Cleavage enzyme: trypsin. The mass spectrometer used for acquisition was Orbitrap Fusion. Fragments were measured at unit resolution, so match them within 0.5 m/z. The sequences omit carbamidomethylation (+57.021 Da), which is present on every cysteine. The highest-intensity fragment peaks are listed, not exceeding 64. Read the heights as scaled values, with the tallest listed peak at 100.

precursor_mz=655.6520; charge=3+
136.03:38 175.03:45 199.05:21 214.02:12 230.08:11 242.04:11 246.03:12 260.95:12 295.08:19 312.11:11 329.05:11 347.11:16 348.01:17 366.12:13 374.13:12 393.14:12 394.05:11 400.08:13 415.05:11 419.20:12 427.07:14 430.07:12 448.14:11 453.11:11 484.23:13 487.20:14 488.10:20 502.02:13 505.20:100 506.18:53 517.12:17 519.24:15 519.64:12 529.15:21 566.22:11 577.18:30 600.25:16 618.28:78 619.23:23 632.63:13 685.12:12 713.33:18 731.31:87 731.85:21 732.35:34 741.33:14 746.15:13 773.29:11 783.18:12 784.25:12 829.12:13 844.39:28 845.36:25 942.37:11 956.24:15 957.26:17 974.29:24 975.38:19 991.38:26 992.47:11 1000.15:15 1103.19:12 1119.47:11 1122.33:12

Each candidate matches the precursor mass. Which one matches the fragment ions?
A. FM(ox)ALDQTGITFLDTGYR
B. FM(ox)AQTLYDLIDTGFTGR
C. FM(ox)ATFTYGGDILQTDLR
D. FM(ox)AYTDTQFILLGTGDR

D, namely FM(ox)AYTDTQFILLGTGDR. Matched ions (b and y): 4 for A, 3 for B, 7 for C and 13 for D.

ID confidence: 0.99
Annotated peaks: 175.03 (y_1 +R); 347.11 (y_3 +GD); 448.14 (y_4 +T); 505.20 (y_5 +G); 618.28 (y_6 +L); 731.31 (y_7 +L); 844.39 (y_8 +I); 1119.47 (y_10 +QF); 295.08 (b_2 +FM(ox)); 366.12 (b_3 +A); 529.15 (b_4 +Y); 974.29 (b_8); 600.25 (y_6-H2O); 713.33 (y_7-H2O); 487.20 (y_5-H2O or y_9-H2O(2+)); 136.03 (imm(Y)); 619.23 (y_6+i)